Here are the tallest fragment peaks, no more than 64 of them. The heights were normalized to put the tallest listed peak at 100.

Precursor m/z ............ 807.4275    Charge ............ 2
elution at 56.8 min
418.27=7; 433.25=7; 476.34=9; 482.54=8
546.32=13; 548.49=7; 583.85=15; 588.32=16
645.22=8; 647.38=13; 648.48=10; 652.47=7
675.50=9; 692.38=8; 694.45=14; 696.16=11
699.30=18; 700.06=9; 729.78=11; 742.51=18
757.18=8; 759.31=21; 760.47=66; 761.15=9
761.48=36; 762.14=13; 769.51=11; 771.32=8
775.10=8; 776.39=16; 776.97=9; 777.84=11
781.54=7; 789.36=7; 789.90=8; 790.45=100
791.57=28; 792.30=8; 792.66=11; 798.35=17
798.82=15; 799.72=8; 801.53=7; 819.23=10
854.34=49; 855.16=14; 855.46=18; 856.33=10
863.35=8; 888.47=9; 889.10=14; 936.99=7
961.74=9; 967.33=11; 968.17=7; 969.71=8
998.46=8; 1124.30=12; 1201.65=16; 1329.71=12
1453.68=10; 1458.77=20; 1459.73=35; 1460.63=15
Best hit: [TMTpro]-QITIPSQEQEH
Estimated confidence: near certain, 99%
PTMs: a TMTpro tag on the N-terminus | Molecular formula: C63[13C]7H113N17[15N]2O24 | Precursor error: +1.4 ppm | Intensity explained: 28% | Observed mass: 1612.840 Da | Specificity: one end was not made by the enzyme | Order not shown by the fragments: S6-E8
Annotation:
760.47 b4
854.34 y7
1458.77 b10
742.51 b4-H2O
798.35 precursor-H2O(2+)
1201.65 b8
855.16 y7 iso1
647.38 b3
546.32 b2
1329.71 b9
967.33 y8
757.18 y6
968.17 y8 iso1
433.25 b1

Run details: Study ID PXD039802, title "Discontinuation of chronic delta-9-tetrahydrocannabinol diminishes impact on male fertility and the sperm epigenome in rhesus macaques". Taxon: Macaca mulatta. Sample details: run type: fraction series; material: seminal fluid; mixed conditions: pre-THC, moderate THC, heavy THC and post-discontinuation samples plus pooled reference. enzyme=trypsin. Instrument | Orbitrap Fusion. Fragments were measured at unit resolution, so match them within 0.5 m/z.